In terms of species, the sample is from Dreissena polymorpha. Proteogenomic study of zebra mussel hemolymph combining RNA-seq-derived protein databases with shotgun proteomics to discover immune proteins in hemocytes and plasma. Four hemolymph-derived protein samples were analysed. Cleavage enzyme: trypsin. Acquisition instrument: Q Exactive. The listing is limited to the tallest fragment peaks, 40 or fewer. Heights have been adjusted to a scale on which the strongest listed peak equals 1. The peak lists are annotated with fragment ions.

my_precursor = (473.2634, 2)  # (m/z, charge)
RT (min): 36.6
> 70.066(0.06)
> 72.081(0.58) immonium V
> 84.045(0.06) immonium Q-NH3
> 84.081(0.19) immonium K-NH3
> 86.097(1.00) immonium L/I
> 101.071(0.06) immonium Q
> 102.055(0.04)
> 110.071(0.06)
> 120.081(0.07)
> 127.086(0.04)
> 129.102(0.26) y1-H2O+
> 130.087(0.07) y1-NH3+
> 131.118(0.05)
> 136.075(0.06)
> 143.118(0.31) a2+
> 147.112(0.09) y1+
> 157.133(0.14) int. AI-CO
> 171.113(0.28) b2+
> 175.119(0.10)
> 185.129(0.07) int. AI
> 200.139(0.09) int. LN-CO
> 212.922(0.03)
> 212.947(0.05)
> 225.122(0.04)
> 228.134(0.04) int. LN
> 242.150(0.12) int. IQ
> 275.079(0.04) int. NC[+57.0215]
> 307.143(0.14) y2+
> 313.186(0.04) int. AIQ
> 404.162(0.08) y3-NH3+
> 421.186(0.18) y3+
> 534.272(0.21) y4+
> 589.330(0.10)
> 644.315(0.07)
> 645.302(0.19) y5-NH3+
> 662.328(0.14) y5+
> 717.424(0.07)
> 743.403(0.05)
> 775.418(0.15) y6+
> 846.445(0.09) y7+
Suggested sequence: VAIQLNC[+57.0215]K
Assignment confidence: good, 85%
Not ruled out: VAIQINC[+57.0215]K, speculative, 15%
I/L variants: identical fragment masses.
Modifications: carbamidomethylation on C7; Molecular formula: C40H72N12O12S; Error: +1.0 ppm; Explained intensity: 84%; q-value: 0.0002; Precursor neutral mass: 944.512 Da